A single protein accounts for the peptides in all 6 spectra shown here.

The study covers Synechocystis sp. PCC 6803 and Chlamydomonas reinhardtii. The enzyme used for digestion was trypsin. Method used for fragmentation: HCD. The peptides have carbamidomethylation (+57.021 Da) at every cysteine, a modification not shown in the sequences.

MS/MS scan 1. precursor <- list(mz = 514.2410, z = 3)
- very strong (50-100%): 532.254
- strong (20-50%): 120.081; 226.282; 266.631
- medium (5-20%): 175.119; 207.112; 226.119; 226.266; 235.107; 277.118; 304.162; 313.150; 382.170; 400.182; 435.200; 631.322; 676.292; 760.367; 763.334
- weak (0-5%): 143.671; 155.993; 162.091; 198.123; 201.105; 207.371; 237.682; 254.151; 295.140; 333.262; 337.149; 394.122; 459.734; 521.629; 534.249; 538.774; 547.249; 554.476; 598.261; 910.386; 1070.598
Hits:
#1 FSPQSSFEVPMER, probability 99%
Assigned peaks:
| m/z | ion |
|---|---|
| 120.081 | imm. F |
| 175.119 | y1 |
| 198.123 | PQ-CO internal |
| 207.112 | a2 |
| 226.119 | PQ internal |
| 235.107 | b2 |
| 266.631 | y4++ |
| 277.118 | FE internal |
| 295.140 | SPQ-H2O internal |
| 304.162 | y2 |
| 313.150 | SPQ internal |
| 400.182 | SPQS internal |
| 435.200 | y3 |
| 532.254 | y4 |
| 547.249 | b5 |
| 631.322 | y5 |
| 676.292 | PQSSFE internal |
| 760.367 | y6 |
| 763.334 | b7-H2O |
| 910.386 | b8 |

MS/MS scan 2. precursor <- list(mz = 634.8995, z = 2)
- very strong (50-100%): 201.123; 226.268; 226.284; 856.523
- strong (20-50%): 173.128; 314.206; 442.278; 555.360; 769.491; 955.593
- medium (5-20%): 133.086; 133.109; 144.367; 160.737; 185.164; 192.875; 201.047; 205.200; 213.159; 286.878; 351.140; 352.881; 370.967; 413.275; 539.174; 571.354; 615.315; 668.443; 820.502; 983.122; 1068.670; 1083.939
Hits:
#1 SLLVSTLLPLGR, probability 99%
Assigned peaks:
| m/z | ion |
|---|---|
| 173.128 | a2 |
| 185.164 | LV-CO internal |
| 201.123 | b2 |
| 213.159 | LV internal |
| 314.206 | b3 |
| 413.275 | b4 |
| 442.278 | y4 |
| 555.360 | y5 |
| 668.443 | y6 |
| 769.491 | y7 |
| 856.523 | y8 |
| 955.593 | y9 |
| 1068.670 | y10 |

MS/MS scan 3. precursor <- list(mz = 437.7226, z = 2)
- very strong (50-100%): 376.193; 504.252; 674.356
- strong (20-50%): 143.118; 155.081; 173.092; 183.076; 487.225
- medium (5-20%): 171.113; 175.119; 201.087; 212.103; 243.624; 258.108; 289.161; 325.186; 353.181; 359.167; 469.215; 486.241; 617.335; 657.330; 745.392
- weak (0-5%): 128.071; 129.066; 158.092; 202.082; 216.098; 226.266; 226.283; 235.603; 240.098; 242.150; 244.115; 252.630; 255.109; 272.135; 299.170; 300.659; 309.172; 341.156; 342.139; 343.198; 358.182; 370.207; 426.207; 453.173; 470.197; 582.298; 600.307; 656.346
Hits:
#1 EAGLQSNR, probability 99%
Assigned peaks:
| m/z | ion |
|---|---|
| 129.066 | AG internal |
| 143.118 | GL-CO internal |
| 158.092 | y1-NH3 |
| 171.113 | GL internal |
| 173.092 | a2 |
| 175.119 | y1 |
| 183.076 | b2-H2O |
| 201.087 | b2 |
| 202.082 | SN internal |
| 216.098 | QS internal |
| 240.098 | b3-H2O |
| 242.150 | LQ internal |
| 243.624 | y4-H2O++ |
| 244.115 | y4-NH3++ |
| 252.630 | y4++ |
| 258.108 | b3 |
| 272.135 | y2-NH3 |
| 289.161 | y2 |
| 299.170 | GLQ internal |
| 300.659 | y5-NH3++ |
| 309.172 | y5++ |
| 353.181 | b4-H2O |
| 358.182 | y3-H2O |
| 359.167 | y3-NH3 |
| 370.207 | AGLQ internal |
| 376.193 | y3 |
| 486.241 | y4-H2O |
| 487.225 | y4-NH3 |
| 504.252 | y4 |
| 600.307 | y5-NH3 |
| 617.335 | y5 |
| 656.346 | y6-H2O |
| 657.330 | y6-NH3 |
| 674.356 | y6 |
| 745.392 | y7 |

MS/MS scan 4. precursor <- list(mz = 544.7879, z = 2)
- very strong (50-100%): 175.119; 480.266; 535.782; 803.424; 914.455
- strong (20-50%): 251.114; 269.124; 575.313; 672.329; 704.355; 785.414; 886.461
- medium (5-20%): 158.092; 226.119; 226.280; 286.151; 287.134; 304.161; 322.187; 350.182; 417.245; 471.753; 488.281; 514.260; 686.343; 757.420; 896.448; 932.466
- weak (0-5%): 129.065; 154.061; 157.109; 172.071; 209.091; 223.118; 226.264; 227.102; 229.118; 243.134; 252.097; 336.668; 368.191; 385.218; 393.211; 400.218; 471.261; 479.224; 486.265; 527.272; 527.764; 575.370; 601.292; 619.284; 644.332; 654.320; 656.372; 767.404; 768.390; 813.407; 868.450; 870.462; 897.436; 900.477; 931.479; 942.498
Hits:
#1 ERVESAIER, probability 99%
Assigned peaks:
| m/z | ion |
|---|---|
| 157.109 | y1-H2O |
| 158.092 | y1-NH3 |
| 175.119 | y1 |
| 229.118 | VE internal |
| 243.134 | IE internal |
| 269.124 | b2-NH3 |
| 286.151 | b2 |
| 287.134 | y2-NH3 |
| 304.161 | y2 |
| 336.668 | b6++ |
| 368.191 | b3-NH3 |
| 385.218 | b3 |
| 393.211 | b7++ |
| 400.218 | y3-NH3 |
| 417.245 | y3 |
| 471.753 | y8-NH3++ |
| 480.266 | y8++ |
| 486.265 | a4 |
| 488.281 | y4 |
| 514.260 | b4 |
| 535.782 | p-H2O++ |
| 575.313 | y5 |
| 601.292 | b5 |
| 644.332 | a6 |
| 654.320 | b6-H2O |
| 672.329 | b6 |
| 686.343 | y6-H2O |
| 704.355 | y6 |
| 757.420 | a7 |
| 767.404 | b7-H2O |
| 768.390 | b7-NH3 |
| 785.414 | b7 |
| 803.424 | y7 |
| 886.461 | a8 |
| 896.448 | b8-H2O |
| 897.436 | b8-NH3 |
| 914.455 | b8 |
| 942.498 | y8-NH3 |

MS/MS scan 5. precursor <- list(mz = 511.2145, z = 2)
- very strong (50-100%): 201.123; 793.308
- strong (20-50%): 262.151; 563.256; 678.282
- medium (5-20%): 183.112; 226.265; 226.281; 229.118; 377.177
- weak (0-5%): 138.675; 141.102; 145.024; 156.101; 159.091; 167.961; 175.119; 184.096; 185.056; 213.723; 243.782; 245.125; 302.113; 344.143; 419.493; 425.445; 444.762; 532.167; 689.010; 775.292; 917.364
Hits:
#1 DLDDWDSR, probability 99%
Assigned peaks:
| m/z | ion |
|---|---|
| 159.091 | imm. W |
| 175.119 | y1 |
| 201.123 | a2 |
| 229.118 | b2 |
| 245.125 | y2-NH3 |
| 262.151 | y2 |
| 302.113 | DW internal |
| 344.143 | b3 |
| 377.177 | y3 |
| 532.167 | DDWD internal |
| 563.256 | y4 |
| 678.282 | y5 |
| 775.292 | y6-H2O |
| 793.308 | y6 |

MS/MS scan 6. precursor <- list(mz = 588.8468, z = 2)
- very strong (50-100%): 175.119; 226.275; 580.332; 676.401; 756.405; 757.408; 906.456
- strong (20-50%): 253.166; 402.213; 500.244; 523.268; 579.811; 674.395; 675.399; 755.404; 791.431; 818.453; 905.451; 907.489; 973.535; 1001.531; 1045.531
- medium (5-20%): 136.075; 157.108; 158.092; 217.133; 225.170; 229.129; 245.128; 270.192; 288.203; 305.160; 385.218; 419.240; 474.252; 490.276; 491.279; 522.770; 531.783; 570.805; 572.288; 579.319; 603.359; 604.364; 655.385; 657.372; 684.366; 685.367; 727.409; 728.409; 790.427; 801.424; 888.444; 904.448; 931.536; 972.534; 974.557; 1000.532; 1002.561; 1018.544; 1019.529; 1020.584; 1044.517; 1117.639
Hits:
#1 RLGGALSYLAR, probability 99%
Assigned peaks:
| m/z | ion |
|---|---|
| 136.075 | imm. Y |
| 157.108 | y1-H2O |
| 158.092 | y1-NH3 |
| 175.119 | y1 |
| 229.129 | y2-NH3 |
| 253.166 | b2-NH3 |
| 270.192 | b2 |
| 580.332 | p-NH3++ |
| 655.385 | b7 |
| 801.424 | b8-NH3 |
| 818.453 | b8 |
| 907.489 | y9 |
| 931.536 | b9 |
| 1002.561 | b10 |
| 1020.584 | y10 |

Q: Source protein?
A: Iron-sulfur cluster biosynthesis family (CHLRE_07g338350v5, A0A2K3DKE5, Chlamydomonas reinhardtii).

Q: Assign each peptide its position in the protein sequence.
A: EAGLQSNR (109-116), ERVESAIER (123-131), SLLVSTLLPLGR (191-202), RLGGALSYLAR (203-213), FSPQSSFEVPMER (410-422), DLDDWDSR (591-598).

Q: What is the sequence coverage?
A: The coverage comes to 61 of 638 residues, or 10%.